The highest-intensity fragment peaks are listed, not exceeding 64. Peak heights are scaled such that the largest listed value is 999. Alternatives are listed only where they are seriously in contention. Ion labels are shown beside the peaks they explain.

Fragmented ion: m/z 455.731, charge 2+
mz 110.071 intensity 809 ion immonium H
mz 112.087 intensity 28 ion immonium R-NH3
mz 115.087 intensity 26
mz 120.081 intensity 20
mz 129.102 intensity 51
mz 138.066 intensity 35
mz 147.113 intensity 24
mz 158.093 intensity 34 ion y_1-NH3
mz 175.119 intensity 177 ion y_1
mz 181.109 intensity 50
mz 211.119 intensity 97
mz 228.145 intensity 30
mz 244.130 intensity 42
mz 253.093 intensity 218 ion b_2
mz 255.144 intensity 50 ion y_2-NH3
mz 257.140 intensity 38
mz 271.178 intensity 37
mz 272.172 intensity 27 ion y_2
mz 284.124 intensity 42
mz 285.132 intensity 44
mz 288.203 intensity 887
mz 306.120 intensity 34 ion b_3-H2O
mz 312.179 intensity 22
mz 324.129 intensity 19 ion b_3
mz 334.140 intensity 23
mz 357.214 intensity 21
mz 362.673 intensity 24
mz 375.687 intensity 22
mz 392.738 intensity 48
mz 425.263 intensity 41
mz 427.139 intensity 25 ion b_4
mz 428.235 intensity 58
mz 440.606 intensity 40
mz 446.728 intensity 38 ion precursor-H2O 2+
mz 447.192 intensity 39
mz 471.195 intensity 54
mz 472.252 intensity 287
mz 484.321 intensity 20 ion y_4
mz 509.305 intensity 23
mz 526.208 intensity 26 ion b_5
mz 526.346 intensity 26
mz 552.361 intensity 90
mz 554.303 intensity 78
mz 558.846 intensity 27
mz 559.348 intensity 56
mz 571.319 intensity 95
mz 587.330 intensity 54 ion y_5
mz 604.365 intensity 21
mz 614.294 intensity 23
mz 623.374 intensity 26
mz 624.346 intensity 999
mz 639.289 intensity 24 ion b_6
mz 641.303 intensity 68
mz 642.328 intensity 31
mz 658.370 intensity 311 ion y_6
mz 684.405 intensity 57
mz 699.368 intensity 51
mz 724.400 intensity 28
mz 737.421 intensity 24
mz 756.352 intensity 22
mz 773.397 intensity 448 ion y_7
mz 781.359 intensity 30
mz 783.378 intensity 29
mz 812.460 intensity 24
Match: HDACVLPR
Probability: 0.99
Mods: none; Share of listed intensity explained: 37%; Order not fixed by the main ion series: none
Probably mixed in: HFADIGHDPAER (3+, m/z 455.55): 285.132 is b_2, 471.195 is b_4, 472.252 is y_4, 641.303 is b_6, 781.359 is y_7

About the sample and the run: The sample comes from Akkermansia muciniphila ATCC BAA-835. The sample: strain: MucT (ATCC BAA-835); material: cells; medium: basal medium; treatment: vehicle control; time: 12 h. The sample was digested using trypsin. Recorded with HCD fragmentation (instrument: Orbitrap Exploris 480).